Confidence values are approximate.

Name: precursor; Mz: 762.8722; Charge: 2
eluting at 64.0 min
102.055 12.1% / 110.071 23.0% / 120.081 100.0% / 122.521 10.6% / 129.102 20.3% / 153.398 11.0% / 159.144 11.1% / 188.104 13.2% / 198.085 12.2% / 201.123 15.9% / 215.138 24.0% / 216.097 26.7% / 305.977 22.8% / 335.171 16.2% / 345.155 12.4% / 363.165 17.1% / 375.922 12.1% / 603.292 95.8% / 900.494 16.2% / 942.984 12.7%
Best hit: NTFMMIALPNMNK (good, 90%)
Chemical formula: C66H109N17O18S3
Calculated mass: 1523.7299 Da
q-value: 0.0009
Protein match: Kynurenine 3-monooxygenase (KMO, O15229)
Protein positions: 219-231
Organism: Homo sapiens
Ion assignments:
120.081: immonium F
129.102: y1-H2O
188.104: a2
198.085: b2-H2O
216.097: b2
335.171: a3
345.155: b3-H2O
363.165: b3
603.292: y5
900.494: y8

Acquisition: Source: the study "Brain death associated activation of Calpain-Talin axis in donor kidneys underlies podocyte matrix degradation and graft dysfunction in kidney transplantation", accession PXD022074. Taxon: Homo sapiens. The digesting enzyme was trypsin. The instrument used was Q Exactive HF.